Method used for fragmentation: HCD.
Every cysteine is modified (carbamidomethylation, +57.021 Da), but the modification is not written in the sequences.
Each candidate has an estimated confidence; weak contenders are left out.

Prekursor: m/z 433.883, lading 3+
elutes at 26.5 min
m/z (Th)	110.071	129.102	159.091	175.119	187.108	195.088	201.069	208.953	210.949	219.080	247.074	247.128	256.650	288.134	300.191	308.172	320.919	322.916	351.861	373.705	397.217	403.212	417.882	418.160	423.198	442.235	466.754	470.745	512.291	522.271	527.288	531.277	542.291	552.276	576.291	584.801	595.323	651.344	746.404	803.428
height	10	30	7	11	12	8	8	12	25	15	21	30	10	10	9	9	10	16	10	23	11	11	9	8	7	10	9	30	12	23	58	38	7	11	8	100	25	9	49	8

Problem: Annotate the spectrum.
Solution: y1 +R 175.119; y4 +HSI 512.291; y4++ 256.650; y6 +PH 746.404; y6++ 373.705; y7++ +H 442.235; y8++ +G 470.745; y9++ +L 527.288; y9+++ 351.861; y10++ +D 584.801; b2 +MD 247.074; y10-NH3++ 576.291; a2 219.080; int. GH 195.088; int. LGH 308.172; int. DLGH 423.198; imm(H) 110.071

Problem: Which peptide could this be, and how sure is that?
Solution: MDLGHPHHSIR
Confidence: secure